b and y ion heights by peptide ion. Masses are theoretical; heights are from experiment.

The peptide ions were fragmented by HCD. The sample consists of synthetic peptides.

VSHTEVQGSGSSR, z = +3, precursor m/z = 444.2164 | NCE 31
175.119 11 y1+
247.122 5 y5++
262.151 7 y2+
277.632 6 b5++
349.183 16 y3+
406.204 43 y4+
425.214 6 b4+
493.237 28 y5+
550.258 100 y6+
554.257 40 b5+
653.325 33 b6+
678.317 5 y7+

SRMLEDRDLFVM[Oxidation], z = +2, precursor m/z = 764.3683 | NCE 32
166.053 31 y1+
244.140 13 b2+
265.122 13 y2+
502.235 100 b8++
558.777 11 b9++
617.308 27 b5+
632.311 53 b10++
681.845 70 b11++
796.402 18 y6+

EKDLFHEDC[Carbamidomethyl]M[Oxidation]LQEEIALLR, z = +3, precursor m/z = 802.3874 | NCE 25
175.119 15 y1+
288.203 15 y2+
401.287 17 y3+
472.324 51 y4+
486.280 12 y8++
542.822 3 y9++
585.408 39 y5+
633.324 4 b5+
661.263 25 b10++
696.355 17 y11++
714.451 54 y6+
717.805 46 b11++
770.383 17 b6+
781.834 55 b12++
818.389 13 y13++
843.493 100 y7+
846.356 42 b13++
886.919 34 y14++
899.426 9 b7+
910.877 37 b14++
960.453 27 y15++
967.419 12 b15++
971.552 63 y8+
1002.938 6 b16++
1014.453 14 b8+
1016.995 12 y16++
1059.479 5 b17++
1074.509 49 y17++
1084.636 19 y9+
1116.022 5 b18++
1321.519 4 b10+
1434.603 11 b11+

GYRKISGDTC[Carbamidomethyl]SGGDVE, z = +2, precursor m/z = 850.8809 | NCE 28
247.129 6 y2+
377.193 3 b3+
505.288 3 b4+
563.231 5 y6+
613.285 7 b11++
618.372 13 b5+
641.796 4 b12++
670.307 6 b13++
727.820 100 b14++
777.354 42 b15++
824.309 5 y8+
877.453 12 b8+
978.500 4 b9+
1083.390 6 y11+
1138.531 5 b10+
1225.563 4 b11+
1454.633 6 b14+

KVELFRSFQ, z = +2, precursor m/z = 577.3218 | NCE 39
147.076 20 y1+
228.171 10 b2+
294.145 4 y2+
357.213 4 b3+
381.177 1 y3+
387.237 1 b6++
470.297 1 b4+
504.287 2 b8++
537.278 8 y4+
684.346 25 y5+
773.467 1 b6+
797.430 41 y6+
860.499 1 b7+
926.473 100 y7+
1025.542 57 y8+

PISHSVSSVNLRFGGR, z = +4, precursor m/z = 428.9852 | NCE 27
175.119 6 y1+
211.144 7 b2+
218.121 9 b4++
261.637 14 b5++
311.171 4 b6++
410.233 7 y7++
435.235 6 b4+
472.588 9 y13+++
494.600 4 b14+++
501.599 14 y14+++
503.283 16 y9++
522.267 7 b5+
539.294 18 y15+++
546.799 100 y10++
596.333 17 y11++
639.849 21 y12++

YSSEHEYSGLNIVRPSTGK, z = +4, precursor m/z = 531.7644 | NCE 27
147.113 2 y1+
204.134 1 y2+
251.103 8 b2+
302.622 1 b5++
367.143 2 b6++
372.722 2 y7++
410.238 1 y12+++
429.264 1 y8++
486.285 7 y9++
489.267 1 y5+
542.827 2 y10++
553.293 9 y15+++
571.338 6 y11++
596.308 2 y16+++
614.854 9 y12++
625.318 51 y17+++
645.368 1 y6+
654.329 100 y18+++
696.386 8 y13++
733.279 2 b6+
744.436 3 y7+
760.907 5 y14++
829.436 2 y15++
971.563 1 y9+

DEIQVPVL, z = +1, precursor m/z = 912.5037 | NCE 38
132.102 1 y1+
231.170 5 y2+
245.077 100 b2+
328.223 14 y3+
358.161 31 b3+
427.292 2 y4+
486.219 5 b4+
585.288 2 b5+

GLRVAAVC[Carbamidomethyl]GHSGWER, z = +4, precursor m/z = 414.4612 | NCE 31
164.111 2 b3++
171.113 17 b2+
175.119 32 y1+
249.163 6 b5++
284.682 3 b6++
304.162 10 y2+
327.214 36 b3+
386.180 45 y6++
410.521 3 y11+++
414.691 14 y7++
426.282 16 b4+
490.241 10 y3+
494.706 98 y8++
495.577 8 y13+++
497.319 50 b5+
511.272 2 b10++
544.241 24 y9++
547.262 32 y4+
568.357 100 b6+
579.759 11 y10++
615.278 3 y11++
634.294 89 y5+
667.425 9 b7+
771.353 17 y6+
828.375 30 y7+
988.405 14 y8+

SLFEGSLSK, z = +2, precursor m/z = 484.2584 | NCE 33
147.113 8 y1+
201.123 55 b2+
234.145 38 y2+
347.229 16 y3+
348.192 4 b3+
384.200 6 y7++
434.261 10 y4+
440.742 1 y8++
477.234 1 b4+
491.282 72 y5+
534.256 3 b5+
620.325 49 y6+
767.393 100 y7+
880.477 1 y8+